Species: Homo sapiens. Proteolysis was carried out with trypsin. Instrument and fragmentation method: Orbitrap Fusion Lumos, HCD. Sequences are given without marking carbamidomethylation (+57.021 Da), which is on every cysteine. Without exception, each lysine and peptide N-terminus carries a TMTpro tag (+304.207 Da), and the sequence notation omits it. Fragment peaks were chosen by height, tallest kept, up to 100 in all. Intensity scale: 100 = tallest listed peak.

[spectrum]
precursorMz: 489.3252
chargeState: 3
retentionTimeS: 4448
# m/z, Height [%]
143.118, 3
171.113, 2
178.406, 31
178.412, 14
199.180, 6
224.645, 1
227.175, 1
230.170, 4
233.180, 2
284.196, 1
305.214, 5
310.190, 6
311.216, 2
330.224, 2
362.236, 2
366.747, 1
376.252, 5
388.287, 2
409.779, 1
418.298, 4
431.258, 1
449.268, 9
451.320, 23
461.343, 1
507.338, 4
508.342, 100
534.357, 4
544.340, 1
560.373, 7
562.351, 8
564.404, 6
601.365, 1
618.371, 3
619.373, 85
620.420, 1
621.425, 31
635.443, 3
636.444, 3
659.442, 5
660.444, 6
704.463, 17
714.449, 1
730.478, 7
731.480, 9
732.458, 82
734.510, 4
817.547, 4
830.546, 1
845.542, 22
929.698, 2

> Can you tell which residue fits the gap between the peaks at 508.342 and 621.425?
Between the peaks lies a gap of 113.083, matching leucine or isoleucine (L/I), for which the residue mass is 113.084.

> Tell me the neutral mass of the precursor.
(m/z − 1.00728) × 3 = 1464.954 Da.

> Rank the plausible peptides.
GSIGLLLGK
Match confidence: almost certain

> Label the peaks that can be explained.
y2 = 508.34; b4 = 619.37; b5 = 732.46; y3 = 621.43; y1 = 451.32; b6 = 845.54; a5 = 704.46; b2 = 449.27; b3 = 562.35; internal-LL-CO = 199.18; tag ion = 305.21; a6 = 817.55; a3 = 534.36; y4 = 734.51; internal-IG-CO = 143.12; b1 = 362.24; internal-IG = 171.11; y3++ = 311.22; b2-H2O = 431.26; b3-H2O = 544.34; b5-H2O = 714.45; b4-H2O = 601.37; internal-LL = 227.18; internal-IGL = 284.20

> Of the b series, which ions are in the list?
b1, b2, b3, b4, b5 and b6.